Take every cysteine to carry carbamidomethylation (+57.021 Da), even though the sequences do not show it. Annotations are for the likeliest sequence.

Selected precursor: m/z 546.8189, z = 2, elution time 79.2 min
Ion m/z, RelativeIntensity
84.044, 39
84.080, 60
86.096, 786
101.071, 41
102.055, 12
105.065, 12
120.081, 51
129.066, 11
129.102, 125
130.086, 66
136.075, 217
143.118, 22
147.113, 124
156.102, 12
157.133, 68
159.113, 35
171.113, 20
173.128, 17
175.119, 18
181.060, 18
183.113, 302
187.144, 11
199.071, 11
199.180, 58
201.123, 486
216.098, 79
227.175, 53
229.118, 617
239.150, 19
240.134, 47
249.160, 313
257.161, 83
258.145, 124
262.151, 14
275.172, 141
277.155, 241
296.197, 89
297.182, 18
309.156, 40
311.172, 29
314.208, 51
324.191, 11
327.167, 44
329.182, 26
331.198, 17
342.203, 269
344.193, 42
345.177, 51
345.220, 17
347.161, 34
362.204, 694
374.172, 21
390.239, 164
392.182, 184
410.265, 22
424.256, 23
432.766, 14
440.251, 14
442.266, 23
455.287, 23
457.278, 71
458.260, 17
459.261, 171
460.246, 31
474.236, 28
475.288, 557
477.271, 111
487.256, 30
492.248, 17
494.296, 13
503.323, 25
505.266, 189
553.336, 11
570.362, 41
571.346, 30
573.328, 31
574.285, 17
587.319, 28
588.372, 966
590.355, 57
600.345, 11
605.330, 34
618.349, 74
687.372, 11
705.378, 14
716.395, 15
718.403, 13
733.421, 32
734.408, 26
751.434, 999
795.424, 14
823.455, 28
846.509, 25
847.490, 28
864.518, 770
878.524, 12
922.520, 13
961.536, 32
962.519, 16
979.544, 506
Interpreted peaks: 147.11: y1 | 275.17: y2 | 362.20: y3 | 475.29: y4 | 588.37: y5 | 751.43: y6 | 864.52: y7 | 432.77: y7²⁺ | 979.54: y8 | 229.12: b2 | 342.20: b3 | 505.27: b4 | 618.35: b5 | 129.10: y1-H2O | 130.09: y1-NH3 | 257.16: y2-H2O | 258.15: y2-NH3 | 344.19: y3-H2O | 345.18: y3-NH3 | 457.28: y4-H2O | 458.26: y4-NH3 | 570.36: y5-H2O | 571.35: y5-NH3 | 733.42: y6-H2O | 734.41: y6-NH3 | 846.51: y7-H2O | 847.49: y7-NH3 | 961.54: y8-H2O | 962.52: y8-NH3 | 324.19: b3-H2O | 487.26: b4-H2O | 600.35: b5-H2O | 201.12: a2 | 314.21: a3 | 477.27: a4 | 590.36: a5 | 199.18: internal-LL-CO | 216.10: internal-SQ | 227.18: internal-LL | 249.16: internal-LY-CO | 277.16: internal-LY | 311.17: internal-LSQ-H2O | 329.18: internal-LSQ | 390.24: internal-LYL | 392.18: internal-DLY | 442.27: internal-LLSQ | 503.32: internal-LYLL | 84.04: Imm-Q-NH3 | 84.08: Imm-K-NH3 | 86.10: Imm-L/I | 101.07: Imm-Q | 136.08: Imm-Y
Best candidate: LDLYLLSQK
Est. probability: 0.99
Alternatives: none close
Modified residues: none
Chemical formula: C51H85N11O15
Theoretical neutral mass: 1091.6227 Da
Matched intensity: 86%
Cleavages seen: 8 of 8
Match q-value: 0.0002
Observed mass: 1091.623 Da

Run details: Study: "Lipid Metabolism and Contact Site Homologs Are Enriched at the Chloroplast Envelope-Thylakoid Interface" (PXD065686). Sample: Lathyrus oleraceus. The sample: material: chloroplast membrane fraction; extract: sucrose gradient membrane fraction, in-gel tryptic digest. Proteolysis: trypsin. Acquired on Orbitrap Eclipse.